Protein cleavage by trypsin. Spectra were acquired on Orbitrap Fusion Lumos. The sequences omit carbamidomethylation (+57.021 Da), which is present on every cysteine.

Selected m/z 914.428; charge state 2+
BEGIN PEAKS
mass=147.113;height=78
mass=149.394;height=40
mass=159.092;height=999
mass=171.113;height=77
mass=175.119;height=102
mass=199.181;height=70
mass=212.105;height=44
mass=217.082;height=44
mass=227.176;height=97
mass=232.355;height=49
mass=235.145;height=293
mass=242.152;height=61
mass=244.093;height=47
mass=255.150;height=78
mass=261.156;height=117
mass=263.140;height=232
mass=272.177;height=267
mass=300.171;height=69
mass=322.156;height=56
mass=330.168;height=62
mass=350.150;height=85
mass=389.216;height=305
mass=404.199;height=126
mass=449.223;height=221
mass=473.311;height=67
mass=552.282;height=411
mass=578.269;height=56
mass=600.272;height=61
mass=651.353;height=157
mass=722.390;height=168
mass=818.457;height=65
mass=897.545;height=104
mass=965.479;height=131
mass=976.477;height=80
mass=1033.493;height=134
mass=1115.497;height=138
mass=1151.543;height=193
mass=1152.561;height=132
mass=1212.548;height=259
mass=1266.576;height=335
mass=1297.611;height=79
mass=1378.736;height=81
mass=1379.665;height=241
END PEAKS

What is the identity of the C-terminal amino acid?
Lysine (K).

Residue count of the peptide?
It contains 16 residues.

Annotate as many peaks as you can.
y1 147.113
W immonium 159.092
internal AV 171.113
a2 235.145
internal EN 244.093
y2 261.156
b2 263.140
internal WI-28 272.177
internal WI 300.171
internal YW-28 322.156
internal YW 350.150
y4 389.216
b3 449.223
y5 552.282
internal YWID 578.269
y6 651.353
y7 722.390
y9 965.479
y11 1151.543
y12 1266.576
y13 1379.665

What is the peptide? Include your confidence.
VYWIDGENEAVYGANK (0.99)